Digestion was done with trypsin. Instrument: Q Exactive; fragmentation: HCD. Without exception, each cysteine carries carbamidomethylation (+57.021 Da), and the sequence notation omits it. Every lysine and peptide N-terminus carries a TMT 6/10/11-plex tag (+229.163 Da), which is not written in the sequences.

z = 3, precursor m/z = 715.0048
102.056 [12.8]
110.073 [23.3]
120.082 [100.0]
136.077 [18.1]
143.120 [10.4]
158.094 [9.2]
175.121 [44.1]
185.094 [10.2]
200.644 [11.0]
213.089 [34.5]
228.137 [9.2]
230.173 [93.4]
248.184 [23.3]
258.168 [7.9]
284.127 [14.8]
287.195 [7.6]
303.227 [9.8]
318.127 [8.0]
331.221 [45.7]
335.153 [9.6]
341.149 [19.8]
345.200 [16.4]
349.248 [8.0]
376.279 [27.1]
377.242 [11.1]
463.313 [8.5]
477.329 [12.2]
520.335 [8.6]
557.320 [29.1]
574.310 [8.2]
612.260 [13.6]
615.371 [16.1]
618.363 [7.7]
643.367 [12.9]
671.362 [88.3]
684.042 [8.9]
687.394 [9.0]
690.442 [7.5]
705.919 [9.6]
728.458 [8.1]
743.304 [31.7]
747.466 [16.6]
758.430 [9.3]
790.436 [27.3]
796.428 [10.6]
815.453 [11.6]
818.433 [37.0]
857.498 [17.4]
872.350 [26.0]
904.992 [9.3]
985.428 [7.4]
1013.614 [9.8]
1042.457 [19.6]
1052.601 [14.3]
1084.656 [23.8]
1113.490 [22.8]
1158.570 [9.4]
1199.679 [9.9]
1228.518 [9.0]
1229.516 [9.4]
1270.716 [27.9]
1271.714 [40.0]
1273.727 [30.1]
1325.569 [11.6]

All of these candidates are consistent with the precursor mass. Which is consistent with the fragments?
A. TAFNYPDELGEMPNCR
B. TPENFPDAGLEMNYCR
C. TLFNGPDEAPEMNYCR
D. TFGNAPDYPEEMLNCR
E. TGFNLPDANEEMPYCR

TPENFPDAGLEMNYCR, candidate B. b and y ion matches: 3 for A, 15 for B, 6 for C, 3 for D and 3 for E.

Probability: 99%
Fragment annotation: y1+ at 175.121 | y2+ at 335.153 | y4+ at 612.260 | y5+ at 743.304 | y6+ at 872.350 | y7+ at 985.428 | y8+ at 1042.457 | y9+ at 1113.490 | y10+ at 1228.518 | y11+ at 1325.569 | b1+ at 331.221 | b3+ at 557.320 | b4+ at 671.362 | b5+ at 818.433 | b9+ at 1158.570 | y1-NH3+ at 158.094 | y2-NH3+ at 318.127 | a1+ at 303.227 | a4+ at 643.367 | a5+ at 790.436 | int PD-CO at 185.094 | int PD at 213.089 | int PDA at 284.127 | int PEN at 341.149 | imm E at 102.056 | imm F at 120.082 | imm Y at 136.077 | tag ion at 230.173 | y10+ M+1 at 1229.516